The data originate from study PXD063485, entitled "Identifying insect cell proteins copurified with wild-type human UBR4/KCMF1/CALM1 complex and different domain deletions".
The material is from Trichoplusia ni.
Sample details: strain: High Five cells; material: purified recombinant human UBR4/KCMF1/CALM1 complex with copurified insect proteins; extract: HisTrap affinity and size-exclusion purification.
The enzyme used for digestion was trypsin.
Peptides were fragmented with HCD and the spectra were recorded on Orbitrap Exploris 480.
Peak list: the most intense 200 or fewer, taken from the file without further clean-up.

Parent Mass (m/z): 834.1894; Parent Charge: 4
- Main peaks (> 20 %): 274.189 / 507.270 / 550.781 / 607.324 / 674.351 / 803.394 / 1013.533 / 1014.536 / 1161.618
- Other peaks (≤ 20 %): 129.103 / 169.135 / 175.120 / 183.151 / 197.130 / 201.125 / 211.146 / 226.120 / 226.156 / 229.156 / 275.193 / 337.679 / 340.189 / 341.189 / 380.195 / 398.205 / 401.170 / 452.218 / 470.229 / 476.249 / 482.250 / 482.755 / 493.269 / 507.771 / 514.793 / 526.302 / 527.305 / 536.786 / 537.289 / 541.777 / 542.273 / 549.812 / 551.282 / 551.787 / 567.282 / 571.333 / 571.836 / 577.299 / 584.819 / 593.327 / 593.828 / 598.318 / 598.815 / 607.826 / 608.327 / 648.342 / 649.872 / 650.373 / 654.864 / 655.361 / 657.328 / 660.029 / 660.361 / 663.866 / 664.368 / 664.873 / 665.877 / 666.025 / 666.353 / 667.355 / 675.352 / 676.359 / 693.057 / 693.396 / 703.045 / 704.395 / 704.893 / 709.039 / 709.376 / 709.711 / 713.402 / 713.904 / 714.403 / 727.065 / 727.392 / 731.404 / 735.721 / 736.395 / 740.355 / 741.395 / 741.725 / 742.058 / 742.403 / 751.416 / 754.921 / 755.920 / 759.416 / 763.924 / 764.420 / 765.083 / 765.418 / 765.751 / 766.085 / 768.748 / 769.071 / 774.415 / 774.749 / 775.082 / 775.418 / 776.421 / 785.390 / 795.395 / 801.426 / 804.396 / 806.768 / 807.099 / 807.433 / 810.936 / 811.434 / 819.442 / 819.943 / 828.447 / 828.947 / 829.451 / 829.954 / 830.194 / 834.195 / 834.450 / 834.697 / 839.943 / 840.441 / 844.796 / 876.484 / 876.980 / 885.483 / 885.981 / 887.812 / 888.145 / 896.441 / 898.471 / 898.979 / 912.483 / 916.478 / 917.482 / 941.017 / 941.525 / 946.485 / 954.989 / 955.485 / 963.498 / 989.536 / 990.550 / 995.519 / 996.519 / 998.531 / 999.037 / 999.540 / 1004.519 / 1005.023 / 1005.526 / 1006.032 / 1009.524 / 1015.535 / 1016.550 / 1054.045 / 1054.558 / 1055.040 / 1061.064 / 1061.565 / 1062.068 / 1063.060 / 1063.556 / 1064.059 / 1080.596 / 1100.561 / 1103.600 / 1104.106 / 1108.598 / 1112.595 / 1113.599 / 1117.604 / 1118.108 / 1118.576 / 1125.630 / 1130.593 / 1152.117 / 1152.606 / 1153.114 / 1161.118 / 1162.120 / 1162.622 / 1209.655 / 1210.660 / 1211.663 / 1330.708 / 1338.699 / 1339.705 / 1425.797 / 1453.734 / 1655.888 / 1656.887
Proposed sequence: N[Deamidated]GPKKPQPDHILVTEPKDEPVPLEPTSDVR (fairly confident)
Mods: deamidation on N1 | Monoisotopic mass: 3332.7252 Da | Matched intensity: 82% | Cleavages seen: 23 of 29 | Neutral mass: 3332.728 Da
Annotated peaks: y9 = 1013.533 | y6 = 674.351 | y9 M+1 = 1014.536 | y2 = 274.189 | b11 2+ = 607.324 | y9 2+ = 507.270 | b10 2+ = 550.781 | y7 = 803.394 | b21 2+ M+1 = 1161.618 | b12 2+ = 663.866 | b15 2+ = 828.447 | internal-PKDEPV = 666.353 | b11 2+ M+1 = 607.826 | y11 = 1209.655 | b21 2+ = 1161.118 | b20 3+ M+1 = 741.725 | b12 2+ M+1 = 664.368 | y6 M+1 = 675.352 | b15 2+ M+1 = 828.947 | b13 2+ = 713.402 | internal-PK = 226.156 | y8 = 916.478 | b20 3+ = 741.395 | b21 2+ M+2 = 1162.120 | internal-PLE = 340.189 | b13 2+ M+1 = 713.904 | internal-PL-CO = 183.151 | y9 M+2 = 1015.535 | b21 3+ M+1 = 774.749 | internal-PL = 211.146 | y19 2+ M+1 = 1061.565 | b10 2+ M+1 = 551.282 | y9 2+ M+1 = 507.771 | b15-H2O 2+ = 819.442 | p 4+ M+1 = 834.450 | b19 3+ = 709.039 | b19 3+ M+1 = 709.376 | y19 2+ = 1061.064 | b5 = 526.302 | internal-PV-CO = 169.135 | b21 3+ = 774.415 | y6 2+ = 337.679 | y7 M+1 = 804.396 | y11 M+1 = 1210.660 | b15 2+ M+2 = 829.451 | y15 2+ M+1 = 840.441 | b15-H2O 2+ M+1 = 819.943 | y15 2+ = 839.943 | b20 3+ M+2 = 742.058 | b22 3+ M+1 = 807.099 | b14 2+ = 763.924 | y19 2+ M+2 = 1062.068 | b18 3+ = 666.025 | b9 = 963.498 | b21 2+ M+3 = 1162.622 | b21 3+ M+2 = 775.082 | y10 = 1112.595 | b9 2+ = 482.250 | b11 2+ M+2 = 608.327 | y8 M+1 = 917.482 | b7 = 751.416 | internal-PTSD = 401.170 | b17 2+ = 941.017 | b11-NH3 2+ = 598.815 | y17 2+ M+1 = 955.485 | internal-EPKD = 470.229 | b21-H2O 2+ = 1152.117 | y18 2+ = 1004.519 | y1 = 175.120 | b15 = 1655.888 | b15 M+1 = 1656.887 | internal-PQ = 226.120 | p 4+ = 834.195 | b13 2+ M+2 = 714.403 | y6 M+2 = 676.359 | b10-NH3 2+ = 542.273 | y5 = 577.299 | y2 M+1 = 275.193 | internal-PKDEPV M+1 = 667.355 | b24 2+ = 1330.708 | y13 = 1453.734 | b19 3+ M+2 = 709.711 | b11-H2O 2+ = 598.318 | b12-H2O 2+ M+1 = 655.361 | y20 2+ M+1 = 1118.108 | b21 3+ M+3 = 775.418 | y17 2+ = 954.989 | b10 2+ M+2 = 551.787 | y10 M+1 = 1113.599 | y20-H2O 2+ = 1108.598 | y9-H2O = 995.519 | b12 2+ M+2 = 664.873 | b5 M+1 = 527.305 | internal-PKDEP = 567.282 | b14-H2O 2+ = 754.921 | y9-H2O M+1 = 996.519 | b12-H2O 2+ = 654.864 | y7-H2O = 785.390 | b10-H2O 2+ = 541.777 | y8-H2O = 898.471 | internal-VT = 201.125 | b18-H2O 2+ = 989.536 | y11 M+2 = 1211.663 | y4 = 476.249 | b13 = 1425.797 | internal-PV = 197.130 | y20 2+ = 1117.604 | b19-H2O 2+ = 1054.045 | b16 2+ = 876.980 | b14 2+ M+1 = 764.420 | b13-H2O 2+ = 704.395 | b15 2+ M+3 = 829.954 | y18 2+ M+1 = 1005.023 | y12 M+1 = 1339.705 | b9 2+ M+1 = 482.755 | b22 3+ = 806.768 | b4-H2O = 380.195 | y6-NH3 = 657.328 | b17 2+ M+1 = 941.525 | p 4+ M+2 = 834.697 | internal-PLE M+1 = 341.189 | b13-H2O 2+ M+1 = 704.893 | b22 3+ M+2 = 807.433 | b10 = 1100.561 | b18 2+ = 998.531 | y12 = 1338.699 | b4 = 398.205